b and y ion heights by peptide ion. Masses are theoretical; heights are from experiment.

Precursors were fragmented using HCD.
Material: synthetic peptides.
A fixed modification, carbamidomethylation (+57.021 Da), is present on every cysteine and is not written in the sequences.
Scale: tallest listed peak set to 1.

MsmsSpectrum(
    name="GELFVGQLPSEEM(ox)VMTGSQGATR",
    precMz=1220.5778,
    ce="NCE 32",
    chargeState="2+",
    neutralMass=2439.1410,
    MZ=np.array([175.119,187.071,300.155,404.225,447.224,532.284,546.292,619.316,676.337,731.372,777.385,798.853,844.456,855.395,908.425,1499.646,1532.730,1596.699,1709.783]),
    I=np.array([0.083,0.051,0.521,0.104,0.299,0.078,0.090,0.054,0.219,0.155,0.208,0.229,0.325,0.172,0.091,0.073,0.826,1.000,0.091]),
    label=["y1","b2","b3","y4","b4","y5","b5","y6","y7","b7","y8","y15(2+)","b8","y16(2+)","y9","y14","b14","y15","y16"]
)

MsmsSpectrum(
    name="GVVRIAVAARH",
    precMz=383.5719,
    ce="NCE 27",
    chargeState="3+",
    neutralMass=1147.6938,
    MZ=np.array([156.077,157.097,192.111,206.637,227.630,263.179,277.164,298.698,312.178,312.682,348.232,369.224,383.215,412.267,419.269,447.275,454.252,496.809,497.319,525.351,546.343,553.320,596.388,624.358,695.456,737.442,766.493,837.531]),
    I=np.array([0.123,0.080,0.010,0.050,0.116,0.028,0.062,0.062,0.025,0.019,0.010,0.006,0.236,0.110,0.035,0.082,0.603,1.000,0.541,0.091,0.017,0.184,0.362,0.058,0.083,0.016,0.011,0.006]),
    label=["y1","b2","y3(2+)","b4(2+)","y4(2+)","b5(2+)","y5(2+)","b6(2+)","y2","y6(2+)","b7(2+)","y7(2+)","y3","b4","b9(2+)","y8(2+)","y4","y9(2+)","b10(2+)","b5","y10(2+)","y5","b6","y6","b7","y7","b8","b9"]
)

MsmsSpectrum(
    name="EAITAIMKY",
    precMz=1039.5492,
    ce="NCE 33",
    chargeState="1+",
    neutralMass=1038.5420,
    MZ=np.array([201.087,310.176,314.171,415.219,441.217,486.256,554.301,599.340,625.338,726.385,730.380,858.475]),
    I=np.array([0.176,0.323,0.171,0.191,0.232,1.000,0.153,0.254,0.089,0.098,0.041,0.023]),
    label=["b2","y2","b3","b4","y3","b5","y4","b6","y5","y6","b7","b8"]
)

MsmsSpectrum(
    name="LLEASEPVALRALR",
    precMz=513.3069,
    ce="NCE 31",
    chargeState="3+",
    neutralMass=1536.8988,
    MZ=np.array([175.119,227.175,288.203,356.218,448.295,512.817,556.333,591.851,656.373,712.915]),
    I=np.array([0.093,0.185,0.012,0.031,0.167,0.044,0.197,0.380,1.000,0.155]),
    label=["y1","b2","y2","b3","y8(2+)","y9(2+)","y10(2+)","y11(2+)","y12(2+)","y13(2+)"]
)

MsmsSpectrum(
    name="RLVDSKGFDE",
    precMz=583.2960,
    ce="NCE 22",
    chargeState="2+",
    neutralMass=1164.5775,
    MZ=np.array([148.060,263.087,270.192,369.261,410.156,452.256,467.177,484.288,509.769,571.320,595.272,682.304,699.415,756.436,797.331,903.505]),
    I=np.array([0.032,0.104,0.011,0.034,0.028,0.186,0.057,0.390,1.000,0.028,0.018,0.302,0.151,0.035,0.015,0.044]),
    label=["y1","y2","b2","b3","y3","b8(2+)","y4","b4","b9(2+)","b5","y5","y6","b6","b7","y7","b8"]
)

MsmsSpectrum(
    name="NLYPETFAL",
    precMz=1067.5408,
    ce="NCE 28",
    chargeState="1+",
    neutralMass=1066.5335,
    MZ=np.array([203.139,228.134,391.198,451.255,617.293,677.350,718.341,840.414,865.409,936.446]),
    I=np.array([0.018,0.142,0.253,0.060,0.017,1.000,0.043,0.167,0.059,0.035]),
    label=["y2","b2","b3","y4","b5","y6","b6","y7","b7","b8"]
)

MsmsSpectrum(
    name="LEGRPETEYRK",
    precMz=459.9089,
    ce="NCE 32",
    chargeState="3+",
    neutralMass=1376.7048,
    MZ=np.array([147.113,228.632,233.642,243.134,298.164,303.214,348.687,413.209,456.257,461.735,466.277,539.786,568.296,595.320,616.307,632.818,682.352,696.367,783.400,825.410,912.442,922.463]),
    I=np.array([0.010,0.002,0.004,0.049,0.002,0.003,0.007,0.002,0.010,0.025,0.095,0.008,0.751,0.015,0.011,1.000,0.009,0.024,0.002,0.005,0.004,0.077]),
    label=["y1","b4(2+)","y3(2+)","b2","y4(2+)","y2","y5(2+)","y6(2+)","b4","y7(2+)","y3","y8(2+)","y9(2+)","y4","b10(2+)","y10(2+)","b6","y5","b7","y6","b8","y7"]
)

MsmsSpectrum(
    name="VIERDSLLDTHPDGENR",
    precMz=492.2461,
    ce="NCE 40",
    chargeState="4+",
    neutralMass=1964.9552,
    MZ=np.array([175.119,213.160,289.162,344.156,412.686,418.204,427.226,463.210,475.226,520.723,577.265,585.275,590.253,613.330,622.970,687.306,700.362,813.446,824.365,1041.557]),
    I=np.array([0.204,0.053,0.181,0.133,0.072,0.016,0.025,0.049,0.490,0.034,0.044,0.045,0.148,0.019,0.040,1.000,0.118,0.042,0.023,0.018]),
    label=["y1","b2","y2","y6(2+)","y7(2+)","y3","b11(3+)","y8(2+)","y4","y9(2+)","y10(2+)","y15(3+)","y5","b5","y16(3+)","y6","b6","b7","y7","b9"]
)

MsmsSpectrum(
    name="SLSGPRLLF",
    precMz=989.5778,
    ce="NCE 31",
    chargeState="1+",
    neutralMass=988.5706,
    MZ=np.array([598.331,645.408,711.415,789.462,824.499]),
    I=np.array([1.000,0.368,0.246,0.514,0.979]),
    label=["b6","y5","b7","y7","b8"]
)

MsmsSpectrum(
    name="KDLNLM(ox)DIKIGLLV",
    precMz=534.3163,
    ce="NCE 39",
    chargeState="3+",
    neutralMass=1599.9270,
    MZ=np.array([118.086,231.170,244.129,357.213,366.191,423.705,471.256,509.304,544.294,584.340,600.836,629.347,642.455,685.889,731.376,742.431,755.539,846.403,870.566,959.487,1087.582,1200.666,1257.687]),
    I=np.array([1.000,0.314,0.116,0.212,0.015,0.026,0.125,0.006,0.016,0.292,0.054,0.143,0.081,0.030,0.074,0.009,0.014,0.275,0.021,0.269,0.056,0.018,0.018]),
    label=["y1","y2","b2","b3","b6(2+)","b7(2+)","b4","y9(2+)","b9(2+)","b5","b10(2+)","b11(2+)","y6","b12(2+)","b6","b13(2+)","y7","b7","y8","b8","b9","b10","b11"]
)

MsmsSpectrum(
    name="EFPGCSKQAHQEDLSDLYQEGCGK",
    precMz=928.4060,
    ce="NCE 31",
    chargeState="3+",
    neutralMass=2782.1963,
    MZ=np.array([147.113,204.134,277.118,364.165,421.179,421.186,550.229,571.756,678.288,841.351,889.886,925.405,954.435,1053.481,1069.462,1142.505,1156.494,1205.524,1254.050,1269.578,1384.605]),
    I=np.array([0.424,0.464,0.322,0.501,0.873,0.873,0.937,0.203,0.562,1.000,0.328,0.241,0.567,0.248,0.380,0.193,0.770,0.343,0.840,0.319,0.479]),
    label=["y1","y2","b2","y3","y7(2+)","y4","y5","b10(2+)","y6","y7","y15(2+)","y16(2+)","y8","y18(2+)","y9","b10","y10","y21(2+)","y22(2+)","y11","y12"]
)

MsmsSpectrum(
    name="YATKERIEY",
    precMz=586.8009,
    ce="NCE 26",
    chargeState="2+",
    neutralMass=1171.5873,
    MZ=np.array([182.081,235.108,311.124,336.155,469.751,496.264,505.269,580.309,709.352,837.446,862.478,938.494,991.521,1009.531]),
    I=np.array([0.264,0.471,0.072,0.115,1.000,0.777,0.889,0.147,0.525,0.437,0.084,0.877,0.141,0.130]),
    label=["y1","b2","y2","b3","y7(2+)","b8(2+)","y8(2+)","y4","y5","y6","b7","y7","b8","y8"]
)

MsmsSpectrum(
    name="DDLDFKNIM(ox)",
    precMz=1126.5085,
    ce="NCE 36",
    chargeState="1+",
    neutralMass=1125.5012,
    MZ=np.array([166.053,231.061,279.137,344.145,459.172,521.275,606.241,668.344,734.336,848.378,896.455,961.463]),
    I=np.array([0.148,0.337,0.105,0.407,1.000,0.258,0.239,0.176,0.073,0.381,0.057,0.142]),
    label=["y1","b2","y2","b3","b4","y4","b5","y5","b6","b7","y7","b8"]
)